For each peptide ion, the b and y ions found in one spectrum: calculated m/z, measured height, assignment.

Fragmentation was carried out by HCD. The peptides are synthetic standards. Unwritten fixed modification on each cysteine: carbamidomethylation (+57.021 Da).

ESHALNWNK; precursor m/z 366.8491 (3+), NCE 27
<peaks>
147.113; 410 y1+
224.121; 75 y3++
261.156; 999 y2+
281.143; 27 y4++
354.141; 269 b3+
425.178; 267 b4+
441.733; 77 y7++
447.235; 909 y3+
485.249; 174 y8++
538.262; 136 b5+
561.278; 463 y4+
652.305; 64 b6+
674.362; 37 y5+
745.399; 103 y6+
</peaks>

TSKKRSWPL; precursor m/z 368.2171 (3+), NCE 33
<peaks>
132.102; 385 y1+
159.095; 298 b3++
189.087; 202 b2+
229.155; 937 y2+
344.709; 77 b6++
393.735; 52 y6++
437.748; 999 b7++
457.782; 216 y7++
486.275; 120 b8++
501.298; 155 y8++
601.378; 38 b5+
688.410; 64 b6+
786.462; 240 y6+
874.489; 69 b7+
</peaks>

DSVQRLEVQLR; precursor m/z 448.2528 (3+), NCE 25
<peaks>
175.119; 16 y1+
203.066; 113 b2+
208.634; 5 y3++
258.169; 18 y4++
288.203; 29 y2+
293.651; 20 b5++
302.135; 10 b3+
350.193; 3 b6++
414.714; 13 b7++
416.262; 96 y3+
430.193; 3 b4+
457.283; 147 y7++
464.248; 1 b8++
515.330; 151 y4+
521.312; 999 y8++
570.846; 851 y9++
586.294; 29 b5+
614.362; 101 y10++
644.373; 60 y5+
699.378; 15 b6+
757.457; 22 y6+
828.421; 30 b7+
927.489; 4 b8+
</peaks>

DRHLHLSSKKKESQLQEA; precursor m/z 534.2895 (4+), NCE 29
<peaks>
219.098; 92 y2+
258.145; 21 b6+++
330.172; 152 b5++
347.156; 40 y3+
386.714; 82 b6++
401.563; 16 b10+++
409.194; 23 b3+
430.230; 45 b7++
444.262; 14 b11+++
516.286; 37 b13+++
522.278; 98 b4+
530.785; 38 y9++
537.794; 32 b9++
558.973; 198 b14+++
596.667; 729 b15+++
601.841; 29 b10++
638.349; 39 y11++
639.354; 999 b16+++
659.337; 77 b5+
682.368; 462 b17+++
772.421; 26 b6+
837.955; 31 b14++
894.497; 33 b15++
</peaks>

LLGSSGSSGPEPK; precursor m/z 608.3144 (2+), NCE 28
<peaks>
147.113; 63 y1+
227.175; 466 b2+
244.166; 123 y2+
284.197; 102 b3+
371.229; 34 b4+
373.208; 11 y3+
423.204; 19 y9++
466.720; 20 y10++
470.261; 42 y4+
495.230; 28 y11++
527.282; 59 y5+
551.772; 127 y12++
602.314; 63 b7+
614.314; 57 y6+
701.346; 59 y7+
758.368; 173 y8+
845.400; 200 y9+
932.432; 121 y10+
972.463; 57 b11+
989.453; 999 y11+
1102.537; 67 y12+
</peaks>

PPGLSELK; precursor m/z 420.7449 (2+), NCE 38
<peaks>
147.113; 999 y1+
195.113; 128 b2+
252.134; 156 b3+
260.197; 693 y2+
365.218; 230 b4+
372.219; 465 y7++
389.239; 103 y3+
452.250; 165 b5+
476.271; 271 y4+
581.293; 374 b6+
589.356; 202 y5+
646.377; 722 y6+
743.430; 914 y7+
</peaks>

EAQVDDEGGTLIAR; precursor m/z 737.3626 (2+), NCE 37
<peaks>
175.119; 507 y1+
201.087; 121 b2+
246.156; 224 y2+
329.146; 308 b3+
359.240; 142 y3+
472.324; 88 y4+
630.393; 160 y6+
687.415; 526 y7+
816.457; 505 y8+
931.484; 423 y9+
1046.511; 999 y10+
1145.580; 477 y11+
</peaks>

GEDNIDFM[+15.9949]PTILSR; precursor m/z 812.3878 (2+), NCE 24
<peaks>
175.119; 47 y1+
187.071; 51 b2+
262.151; 135 y2+
302.098; 44 b3+
375.235; 289 y3+
416.141; 165 b4+
417.231; 10 y7++
488.319; 57 y4+
490.765; 13 y8++
529.225; 255 b5+
589.367; 21 y5+
604.821; 26 y10++
644.252; 70 b6+
661.842; 19 y11++
686.420; 909 y6+
719.356; 20 y12++
791.321; 76 b7+
833.455; 337 y7+
938.356; 151 b8+
980.523; 320 y8+
1095.550; 999 y9+
1136.456; 10 b10+
1208.634; 122 y10+
1249.541; 42 b11+
1322.677; 17 y11+
1362.625; 26 b12+
1437.704; 16 y12+
1449.657; 7 b13+
</peaks>

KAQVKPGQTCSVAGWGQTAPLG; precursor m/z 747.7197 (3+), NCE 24
<peaks>
189.123; 38 y2+
286.176; 999 y3+
357.213; 41 y4+
427.266; 31 b4+
555.361; 26 b5+
642.840; 18 b12++
678.359; 43 b13++
706.869; 57 b14++
799.909; 116 b15++
828.420; 43 b16++
886.442; 20 y9+
892.449; 95 b17++
942.973; 100 b18++
978.491; 941 b19++
</peaks>